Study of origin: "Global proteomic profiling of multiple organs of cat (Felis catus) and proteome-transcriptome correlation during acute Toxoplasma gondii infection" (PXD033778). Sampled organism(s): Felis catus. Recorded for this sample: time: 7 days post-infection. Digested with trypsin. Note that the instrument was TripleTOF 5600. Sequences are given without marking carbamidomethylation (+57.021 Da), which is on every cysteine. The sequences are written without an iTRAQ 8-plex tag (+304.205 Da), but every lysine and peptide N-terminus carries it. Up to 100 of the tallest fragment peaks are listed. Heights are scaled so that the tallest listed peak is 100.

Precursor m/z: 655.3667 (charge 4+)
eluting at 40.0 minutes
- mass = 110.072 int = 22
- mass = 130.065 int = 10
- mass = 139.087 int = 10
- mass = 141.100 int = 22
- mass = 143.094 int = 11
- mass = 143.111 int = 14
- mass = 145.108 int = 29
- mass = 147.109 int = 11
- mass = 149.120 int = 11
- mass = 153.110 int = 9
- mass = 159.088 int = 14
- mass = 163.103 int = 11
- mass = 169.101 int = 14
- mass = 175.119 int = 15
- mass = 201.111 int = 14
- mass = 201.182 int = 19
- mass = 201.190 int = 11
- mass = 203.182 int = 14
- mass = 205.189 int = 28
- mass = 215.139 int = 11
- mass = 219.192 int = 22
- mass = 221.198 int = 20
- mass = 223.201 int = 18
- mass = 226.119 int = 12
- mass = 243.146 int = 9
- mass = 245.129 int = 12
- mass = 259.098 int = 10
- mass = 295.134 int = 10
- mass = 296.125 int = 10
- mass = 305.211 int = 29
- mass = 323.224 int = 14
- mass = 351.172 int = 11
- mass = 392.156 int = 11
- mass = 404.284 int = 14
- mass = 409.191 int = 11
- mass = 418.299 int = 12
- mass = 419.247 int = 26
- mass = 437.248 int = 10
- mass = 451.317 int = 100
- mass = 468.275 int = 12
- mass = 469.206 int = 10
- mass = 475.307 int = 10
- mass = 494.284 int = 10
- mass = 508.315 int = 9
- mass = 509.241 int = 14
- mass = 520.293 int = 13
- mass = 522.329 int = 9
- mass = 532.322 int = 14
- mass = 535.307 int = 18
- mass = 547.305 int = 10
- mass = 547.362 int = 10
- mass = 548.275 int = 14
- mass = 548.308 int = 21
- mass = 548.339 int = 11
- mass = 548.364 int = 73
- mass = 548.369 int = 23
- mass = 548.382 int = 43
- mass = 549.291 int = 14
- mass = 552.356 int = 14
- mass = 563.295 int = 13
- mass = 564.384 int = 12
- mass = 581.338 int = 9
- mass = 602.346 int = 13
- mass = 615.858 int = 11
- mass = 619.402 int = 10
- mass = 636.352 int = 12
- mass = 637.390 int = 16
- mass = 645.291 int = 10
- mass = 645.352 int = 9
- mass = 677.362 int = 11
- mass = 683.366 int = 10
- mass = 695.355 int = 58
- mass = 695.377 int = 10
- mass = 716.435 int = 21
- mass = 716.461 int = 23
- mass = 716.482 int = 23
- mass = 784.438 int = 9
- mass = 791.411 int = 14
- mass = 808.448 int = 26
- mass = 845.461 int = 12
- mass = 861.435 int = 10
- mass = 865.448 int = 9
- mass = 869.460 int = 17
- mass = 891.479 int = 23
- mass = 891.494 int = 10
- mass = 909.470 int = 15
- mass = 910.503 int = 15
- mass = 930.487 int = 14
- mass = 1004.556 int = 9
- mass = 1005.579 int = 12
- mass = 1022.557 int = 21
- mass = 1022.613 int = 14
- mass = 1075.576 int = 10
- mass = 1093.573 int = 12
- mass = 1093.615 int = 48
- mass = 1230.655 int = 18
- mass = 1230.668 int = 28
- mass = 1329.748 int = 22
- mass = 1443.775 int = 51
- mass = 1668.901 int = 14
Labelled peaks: 451.317 [y1] | 548.369 [y2] | 619.402 [y3] | 716.461 [y4] | 645.352 [y9++] | 548.308 [b2] | 695.377 [b3] | 808.448 [b4] | 1093.615 [b7] | 1230.668 [b8] | 1329.748 [b9] | 1443.775 [b10] | 1668.901 [b12] | 636.352 [y9-H2O++] | 677.362 [b3-H2O] | 791.411 [b4-NH3] | 891.494 [b5-H2O] | 1004.556 [b6-H2O] | 869.460 [b13-H2O++] | 1075.576 [b17-H2O++] | 520.293 [a2] | 110.072 [imm H] | 305.211 [intact tag]
Proposed sequence: NEFITLAHVNPQSFPAPK
Confidence in the match: almost certain, 99%
Modified residues: only the fixed ones
Chemical formula: C107[13C]14H188N30[15N]2O32
Mass error: -3.8 ppm
Share of listed intensity explained: 31%
Backbone bonds with an ion: 12 of 17
Precursor neutral mass: 2617.438 Da